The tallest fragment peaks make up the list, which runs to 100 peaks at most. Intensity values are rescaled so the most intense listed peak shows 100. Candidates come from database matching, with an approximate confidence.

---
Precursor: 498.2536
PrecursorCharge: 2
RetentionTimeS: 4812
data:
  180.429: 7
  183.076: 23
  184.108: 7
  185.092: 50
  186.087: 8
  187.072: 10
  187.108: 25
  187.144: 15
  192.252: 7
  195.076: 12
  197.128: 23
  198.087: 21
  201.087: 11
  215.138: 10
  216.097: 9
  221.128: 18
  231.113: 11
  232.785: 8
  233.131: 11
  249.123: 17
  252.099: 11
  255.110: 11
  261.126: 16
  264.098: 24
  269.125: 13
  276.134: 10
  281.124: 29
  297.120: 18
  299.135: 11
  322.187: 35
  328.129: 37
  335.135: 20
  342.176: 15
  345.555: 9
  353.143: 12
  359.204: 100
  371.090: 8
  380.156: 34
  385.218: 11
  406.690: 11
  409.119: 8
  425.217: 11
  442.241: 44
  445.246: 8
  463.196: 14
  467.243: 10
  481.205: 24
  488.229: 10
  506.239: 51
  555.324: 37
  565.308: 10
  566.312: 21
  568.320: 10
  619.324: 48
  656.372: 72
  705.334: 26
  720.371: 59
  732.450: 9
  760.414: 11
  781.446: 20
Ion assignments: 276.13 is b3, 342.18 is y3-17, 359.20 is y3, 425.22 is y7-18^2+, 442.24 is y4-64, 488.23 is y4-18, 506.24 is y4, 555.32 is y5-64, 619.32 is y5, 656.37 is y6-64, 720.37 is y6
Candidate sequences:
- AGFTLM[Oxidation]PSR - secure, 99%
Mods: oxidation on M6 | Monoisotopic mass: 994.4906 Da | Error: +2.1 ppm | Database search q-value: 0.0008 | From protein: 8-amino-7-oxononanoate synthase (bioF-1, Q8KB43) | Protein positions: 331-339 | Species: Chlorobaculum tepidum | Neutral mass: 994.493 Da

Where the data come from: Species sampled: Chlorobaculum tepidum TLS. Sample conditions: material: whole cell lysate; time: 40 hours post incubation. Proteolytic enzyme: trypsin. Fragmentation: HCD.